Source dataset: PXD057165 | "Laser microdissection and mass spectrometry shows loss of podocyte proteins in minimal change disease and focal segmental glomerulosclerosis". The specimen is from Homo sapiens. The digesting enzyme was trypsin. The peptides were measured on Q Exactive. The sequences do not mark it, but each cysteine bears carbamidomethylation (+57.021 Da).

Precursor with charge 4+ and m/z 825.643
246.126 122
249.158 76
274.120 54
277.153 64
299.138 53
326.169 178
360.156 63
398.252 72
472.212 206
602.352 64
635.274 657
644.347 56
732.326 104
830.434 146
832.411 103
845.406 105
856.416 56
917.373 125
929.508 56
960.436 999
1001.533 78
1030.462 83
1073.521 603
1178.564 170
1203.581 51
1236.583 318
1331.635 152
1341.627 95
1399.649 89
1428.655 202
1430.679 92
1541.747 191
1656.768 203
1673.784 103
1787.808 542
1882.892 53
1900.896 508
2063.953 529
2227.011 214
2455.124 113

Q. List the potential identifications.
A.
* RAEDYPIDLYYLMDLSYSMKDDLENVK	confident, 99%

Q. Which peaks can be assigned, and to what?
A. 960.44 = b8 | 635.27 = b5 | 1073.52 = b9 | 1787.81 = y15 | 2063.95 = y17 | 1900.90 = y16 | 1236.58 = b10 | 2227.01 = y18 | 472.21 = b4 | 1656.77 = y14 | 1428.66 = y12 | 1541.75 = y13 | 326.17 = int. PID | 1178.56 = y10 | 2455.12 = y20 | 845.41 = b7 | 732.33 = b6 | 1341.63 = y11 | 1399.65 = b11 | 249.16 = int. LY-CO | 277.15 = int. LY | 602.35 = y5 | 360.16 = int. LMD | 1882.89 = y16-H2O

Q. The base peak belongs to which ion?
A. m/z 960.436 is due to b8, that is, the first 8 residues (RAEDYPID), charge 1+.